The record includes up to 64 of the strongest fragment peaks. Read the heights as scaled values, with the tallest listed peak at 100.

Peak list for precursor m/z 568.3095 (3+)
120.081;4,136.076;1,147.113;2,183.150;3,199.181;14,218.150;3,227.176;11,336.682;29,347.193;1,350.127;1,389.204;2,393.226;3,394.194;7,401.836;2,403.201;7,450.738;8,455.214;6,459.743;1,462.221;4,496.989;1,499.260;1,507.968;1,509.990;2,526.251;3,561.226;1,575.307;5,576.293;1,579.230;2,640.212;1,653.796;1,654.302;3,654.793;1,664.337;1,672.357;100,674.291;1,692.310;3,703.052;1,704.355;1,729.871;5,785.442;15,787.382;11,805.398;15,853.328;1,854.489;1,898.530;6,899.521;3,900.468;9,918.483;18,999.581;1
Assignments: 147.113: y1 +K | 218.150: y2 +A | 347.193: y3 +E | 462.221: y4 +D | 575.307: y5 +I | 672.357: y6 +P | 336.682: y6²⁺ | 785.442: y7 +I | 393.226: y7²⁺ | 898.530: y8 +L | 999.581: y9 +T | 227.176: b2 +LI | 576.293: b5 +MAM(+15.99) | 704.355: b6 +Q | 805.398: b7 +T | 918.483: b8 +L | 729.871: y13-H2O²⁺ | 787.382: b7-H2O | 854.489: b8-CH4SO | 900.468: b8-H2O | 199.181: a2 | 455.214: internal PIDE | 526.251: internal PIDEA
Best match: LIMAM(+15.99)QTLIPIDEAK (about even); alternatively LIM(+15.99)AMQTLIPIDEAK (about even)
The doubt is over which residue is modified.
From protein: Importin-4 (IPO4, Q8TEX9)
Species: Homo sapiens
Precursor neutral mass: 1701.907 Da

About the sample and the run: Organism: Homo sapiens. The digest was prepared with trypsin. Acquired with HCD fragmentation.